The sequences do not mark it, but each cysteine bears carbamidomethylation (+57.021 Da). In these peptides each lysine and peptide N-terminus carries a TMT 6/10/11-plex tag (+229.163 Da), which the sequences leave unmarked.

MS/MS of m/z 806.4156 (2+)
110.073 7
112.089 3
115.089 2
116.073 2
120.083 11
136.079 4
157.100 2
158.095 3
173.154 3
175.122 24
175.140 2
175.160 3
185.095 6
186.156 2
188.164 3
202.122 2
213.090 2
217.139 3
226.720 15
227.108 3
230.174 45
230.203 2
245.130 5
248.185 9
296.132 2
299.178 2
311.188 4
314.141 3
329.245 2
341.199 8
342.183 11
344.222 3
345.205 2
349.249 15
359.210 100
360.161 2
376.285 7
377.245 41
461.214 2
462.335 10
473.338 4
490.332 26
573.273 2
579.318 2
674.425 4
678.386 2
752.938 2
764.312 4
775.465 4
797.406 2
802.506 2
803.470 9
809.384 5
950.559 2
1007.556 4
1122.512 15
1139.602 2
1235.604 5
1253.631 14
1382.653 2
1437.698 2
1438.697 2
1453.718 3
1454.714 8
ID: FLPSEFGMDPSR, very high
Modifications: only the fixed ones | Molecular formula: C70[13C]4H111N16[15N]O21S | Intensity explained: 76% | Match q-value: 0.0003 | Precursor neutral mass: 1610.817 Da
Interpreted peaks:
mz,ion
112.089,imm(R-NH3)
120.083,imm(F)
157.100,int. PS-CO
158.095,y1-NH3+
175.122,y1+
185.095,int. PS
213.090,int. DP
230.174,whole tag
245.130,y2-NH3+
296.132,int. PSE-H2O
314.141,int. PSE
341.199,y3-H2O+
342.183,y3-NH3+
349.249,a1+
359.210,y3+
377.245,b1+
461.214,int. PSEF
462.335,a2+
490.332,b2+
674.425,b4+
775.465,a5+
797.406,precursor-H2O++
803.470,b5+
809.384,y7+
1007.556,b7+
1122.512,y10+
1235.604,y11+
1253.631,b9+
1437.698,b11+
1438.697,b11+ 13C

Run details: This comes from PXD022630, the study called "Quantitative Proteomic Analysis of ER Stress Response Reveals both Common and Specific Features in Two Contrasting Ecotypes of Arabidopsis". Sample species: Arabidopsis thaliana. Sample conditions: material: whole seedlings. The protein sample was treated with trypsin for digestion. The mass spectrometer used was Q Exactive, with HCD as the fragmentation method.